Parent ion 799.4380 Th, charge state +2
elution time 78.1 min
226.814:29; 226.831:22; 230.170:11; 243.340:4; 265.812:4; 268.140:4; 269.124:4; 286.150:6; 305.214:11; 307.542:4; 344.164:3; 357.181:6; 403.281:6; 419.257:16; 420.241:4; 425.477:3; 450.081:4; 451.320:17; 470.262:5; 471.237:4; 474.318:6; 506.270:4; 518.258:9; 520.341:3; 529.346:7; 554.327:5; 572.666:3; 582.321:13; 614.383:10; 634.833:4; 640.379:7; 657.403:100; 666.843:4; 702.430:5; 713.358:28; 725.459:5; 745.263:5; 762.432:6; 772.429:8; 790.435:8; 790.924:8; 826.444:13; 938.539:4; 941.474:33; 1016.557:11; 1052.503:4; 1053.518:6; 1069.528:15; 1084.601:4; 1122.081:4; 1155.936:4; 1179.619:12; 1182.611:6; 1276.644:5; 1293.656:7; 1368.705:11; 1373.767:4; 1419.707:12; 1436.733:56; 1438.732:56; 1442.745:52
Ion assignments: 286.150 is y2-NH3; 305.214 is cleaved tag; 419.257 is b1; 470.262 is internal LDQL; 529.346 is y4; 554.327 is a2; 582.321 is b2; 640.379 is y5-NH3; 657.403 is y5; 713.358 is b3; 772.429 is y6; 790.435 is precursor-H2O^2; 790.924 is precursor-NH3^2; 826.444 is b4; 941.474 is b5; 1016.557 is y8; 1052.503 is b6-NH3; 1069.528 is b6; 1179.619 is y9; 1182.611 is b7
Peptide matches: {"[TMTpro]-NYMLDQLIQR": "99%"}
Modifications: a TMTpro tag on the N-terminus | Chemical formula: C64[13C]7H117N17[15N]2O20S | Monoisotopic mass: 1596.8619 Da | Error: -0.3 ppm | Explained intensity: 43% | Protein match: Sulfatase N-terminal domain-containing protein (Bd0476, Q6MQJ0) | Protein positions: 547-556 | Measured neutral mass: 1596.861 Da

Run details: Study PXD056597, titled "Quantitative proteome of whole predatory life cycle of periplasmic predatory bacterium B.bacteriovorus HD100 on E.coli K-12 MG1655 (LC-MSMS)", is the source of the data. Sample organism: Bdellovibrio bacteriovorus HD100. Recorded for this sample: strain: HD100 and K-12 MG1655; material: cell pellet; genotype: wild type; medium: Ca/HEPES buffer. Enzymatic digestion was performed using trypsin. Acquired on Orbitrap Fusion Lumos.